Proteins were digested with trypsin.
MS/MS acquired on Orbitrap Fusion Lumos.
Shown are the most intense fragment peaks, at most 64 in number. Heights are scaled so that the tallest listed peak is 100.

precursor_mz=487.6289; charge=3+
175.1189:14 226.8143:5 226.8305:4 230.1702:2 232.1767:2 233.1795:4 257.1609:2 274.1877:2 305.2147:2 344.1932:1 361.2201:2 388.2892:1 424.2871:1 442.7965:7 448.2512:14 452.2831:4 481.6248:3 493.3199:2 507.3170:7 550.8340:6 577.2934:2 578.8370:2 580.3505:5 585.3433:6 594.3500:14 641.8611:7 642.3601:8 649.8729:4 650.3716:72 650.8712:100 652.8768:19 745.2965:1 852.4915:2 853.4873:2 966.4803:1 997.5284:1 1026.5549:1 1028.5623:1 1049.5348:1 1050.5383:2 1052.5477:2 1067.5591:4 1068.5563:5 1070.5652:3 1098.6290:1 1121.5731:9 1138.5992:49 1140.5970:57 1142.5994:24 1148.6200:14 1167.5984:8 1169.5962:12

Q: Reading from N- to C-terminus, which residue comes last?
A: Arginine, i.e. R.

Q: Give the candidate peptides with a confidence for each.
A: (+304.21)-FK(+304.21)ESSVR
Confidence: 99%

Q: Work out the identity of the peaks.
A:
175.1189 → y1
274.1877 → y2
361.2201 → y3
448.2512 → y4
577.2934 → y5
452.2831 → b1
442.7965 → b2++
507.3170 → b3++
550.8340 → b4++
594.3500 → b5++
257.1609 → y2-NH3
344.1932 → y3-NH3
585.3433 → b5-H2O++
424.2871 → a1
481.6248 → prec-H2O+++
305.2147 → cleaved tag

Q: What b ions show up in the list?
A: b1, b2, b3, b4 and b5.

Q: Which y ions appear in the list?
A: y1, y2, y3, y4 and y5.